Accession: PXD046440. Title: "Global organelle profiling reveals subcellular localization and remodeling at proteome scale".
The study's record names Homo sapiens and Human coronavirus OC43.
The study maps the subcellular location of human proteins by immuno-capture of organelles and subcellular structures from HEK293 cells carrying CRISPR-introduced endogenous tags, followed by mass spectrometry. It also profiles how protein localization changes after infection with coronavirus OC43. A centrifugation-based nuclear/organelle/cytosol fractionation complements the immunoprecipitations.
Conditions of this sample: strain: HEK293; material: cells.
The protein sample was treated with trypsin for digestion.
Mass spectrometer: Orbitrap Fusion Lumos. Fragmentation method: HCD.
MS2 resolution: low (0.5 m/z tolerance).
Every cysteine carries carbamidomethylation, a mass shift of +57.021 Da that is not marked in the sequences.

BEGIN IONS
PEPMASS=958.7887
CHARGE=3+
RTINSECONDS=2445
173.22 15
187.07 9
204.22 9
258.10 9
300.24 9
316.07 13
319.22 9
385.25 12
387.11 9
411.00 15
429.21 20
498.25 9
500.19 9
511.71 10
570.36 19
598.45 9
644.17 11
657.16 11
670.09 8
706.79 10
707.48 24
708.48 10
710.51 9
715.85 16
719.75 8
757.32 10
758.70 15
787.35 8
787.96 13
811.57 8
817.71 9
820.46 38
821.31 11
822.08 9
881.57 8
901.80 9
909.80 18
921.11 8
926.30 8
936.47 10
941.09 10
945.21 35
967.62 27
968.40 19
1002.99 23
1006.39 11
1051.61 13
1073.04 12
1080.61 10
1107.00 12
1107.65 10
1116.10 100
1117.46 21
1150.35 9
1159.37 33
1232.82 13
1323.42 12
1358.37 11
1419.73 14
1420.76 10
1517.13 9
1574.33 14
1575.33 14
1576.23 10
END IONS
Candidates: {"IGEEQSPEDAEDGPPELLFIHGGHTAK isolated at M+1": 0.35}
Precursor neutral mass: 2873.344 Da (M+1 peak)
Peak identities:
- y3, 319.22
- y6, 570.36
- y7, 707.48
- y8, 820.46
- y8++, 411.00
- y9, 967.62
- y10, 1080.61
- y13, 1419.73
- y13++, 710.51
- y15++, 787.35
- y17++, 909.80
- y18++, 945.21
- y19++, 1002.99
- y22++, 1159.37
- y26+++, 921.11
- b3, 300.24
- b4, 429.21
- b6, 644.17
- y7 iso1, 708.48
- y8 iso1, 821.31
- y13 iso1, 1420.76